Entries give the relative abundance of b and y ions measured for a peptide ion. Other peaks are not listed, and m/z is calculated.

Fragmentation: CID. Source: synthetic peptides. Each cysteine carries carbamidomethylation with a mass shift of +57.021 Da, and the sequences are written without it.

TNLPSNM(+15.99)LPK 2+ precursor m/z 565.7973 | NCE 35
<peaks>
MZ 216.098 INT 260 [b2]
MZ 244.166 INT 124 [y2]
MZ 329.182 INT 234 [b3]
MZ 353.184 INT 6 [y6++]
MZ 357.250 INT 49 [y3]
MZ 401.710 INT 65 [y7++]
MZ 426.235 INT 16 [b4]
MZ 458.252 INT 237 [y8++]
MZ 504.285 INT 21 [y4]
MZ 513.267 INT 23 [b5]
MZ 515.273 INT 65 [y9++]
MZ 618.328 INT 22 [y5]
MZ 627.310 INT 9 [b6]
MZ 705.360 INT 32 [y6]
MZ 774.345 INT 15 [b7]
MZ 802.413 INT 999 [y7]
MZ 887.429 INT 68 [b8]
MZ 915.497 INT 152 [y8]
MZ 984.482 INT 34 [b9]
MZ 1029.540 INT 1 [y9]
</peaks>

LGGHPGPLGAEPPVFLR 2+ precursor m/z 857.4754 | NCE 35
<peaks>
MZ 288.203 INT 12 [y2]
MZ 365.193 INT 272 [b4]
MZ 365.206 INT 272 [b8++]
MZ 429.235 INT 2 [b10++]
MZ 435.271 INT 29 [y3]
MZ 462.246 INT 34 [b5]
MZ 493.277 INT 56 [y9++]
MZ 519.267 INT 87 [b6]
MZ 534.340 INT 6 [y4]
MZ 542.283 INT 6 [b12++]
MZ 598.345 INT 63 [y11++]
MZ 616.320 INT 18 [b7]
MZ 626.856 INT 19 [y12++]
MZ 631.393 INT 23 [y5]
MZ 640.343 INT 17 [b14++]
MZ 675.382 INT 714 [y13++]
MZ 713.878 INT 23 [b15++]
MZ 728.445 INT 859 [y6]
MZ 729.404 INT 302 [b8]
MZ 743.912 INT 152 [y14++]
MZ 770.420 INT 17 [b16++]
MZ 772.423 INT 121 [y15++]
MZ 786.426 INT 66 [b9]
MZ 800.933 INT 53 [y16++]
MZ 928.525 INT 95 [y8]
MZ 985.547 INT 228 [y9]
MZ 986.505 INT 507 [b11]
MZ 1083.558 INT 7 [b12]
MZ 1098.631 INT 17 [y10]
MZ 1180.611 INT 5 [b13]
MZ 1195.683 INT 173 [y11]
MZ 1252.705 INT 158 [y12]
MZ 1279.679 INT 51 [b14]
MZ 1349.758 INT 999 [y13]
MZ 1426.748 INT 18 [b15]
MZ 1539.832 INT 29 [b16]
MZ 1543.838 INT 2 [y15]
MZ 1600.859 INT 4 [y16]
</peaks>

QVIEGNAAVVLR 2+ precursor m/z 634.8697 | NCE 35
<peaks>
MZ 175.119 INT 1 [y1]
MZ 228.134 INT 155 [b2]
MZ 288.203 INT 274 [y2]
MZ 341.218 INT 122 [b3]
MZ 387.271 INT 832 [y3]
MZ 400.243 INT 10 [y8++]
MZ 464.764 INT 125 [y9++]
MZ 470.261 INT 114 [b4]
MZ 486.340 INT 421 [y4]
MZ 521.306 INT 999 [y10++]
MZ 527.282 INT 31 [b5]
MZ 557.377 INT 500 [y5]
MZ 570.840 INT 39 [y11++]
MZ 628.414 INT 251 [y6]
MZ 641.325 INT 11 [b6]
MZ 712.362 INT 40 [b7]
MZ 742.457 INT 173 [y7]
MZ 783.400 INT 56 [b8]
MZ 799.478 INT 888 [y8]
MZ 882.468 INT 78 [b9]
MZ 928.521 INT 625 [y9]
MZ 981.536 INT 48 [b10]
MZ 1041.605 INT 748 [y10]
MZ 1094.620 INT 87 [b11]
MZ 1140.674 INT 8 [y11]
</peaks>

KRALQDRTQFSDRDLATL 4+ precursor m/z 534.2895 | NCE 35
<peaks>
MZ 157.113 INT 3 [b4+++]
MZ 199.799 INT 4 [b5+++]
MZ 233.150 INT 365 [y2]
MZ 235.166 INT 12 [b4++]
MZ 285.203 INT 6 [b2]
MZ 290.175 INT 5 [b7+++]
MZ 299.195 INT 8 [b5++]
MZ 304.187 INT 23 [y3]
MZ 323.858 INT 7 [b8+++]
MZ 356.240 INT 17 [b3]
MZ 356.709 INT 17 [b6++]
MZ 366.544 INT 29 [b9+++]
MZ 402.217 INT 4 [y7++]
MZ 415.567 INT 102 [b10+++]
MZ 417.271 INT 16 [y4]
MZ 434.759 INT 18 [b7++]
MZ 444.577 INT 102 [b11+++]
MZ 469.325 INT 103 [b4]
MZ 474.916 INT 7 [y12+++]
MZ 482.920 INT 68 [b12+++]
MZ 485.283 INT 37 [b8++]
MZ 513.258 INT 17 [y13+++]
MZ 549.312 INT 98 [b9++]
MZ 555.945 INT 2 [y14+++]
MZ 573.296 INT 999 [b14+++]
MZ 583.296 INT 8 [y10++]
MZ 597.383 INT 8 [b5]
MZ 622.847 INT 85 [b10++]
MZ 688.399 INT 25 [y6]
MZ 711.870 INT 8 [y12++]
MZ 712.410 INT 62 [b6]
MZ 723.876 INT 123 [b12++]
MZ 769.384 INT 31 [y13++]
MZ 803.426 INT 35 [y7]
MZ 833.413 INT 5 [y14++]
MZ 859.440 INT 9 [b14++]
MZ 868.511 INT 3 [b7]
MZ 890.458 INT 16 [y8]
MZ 915.982 INT 1 [b15++]
MZ 951.501 INT 6 [b16++]
MZ 1037.526 INT 3 [y9]
</peaks>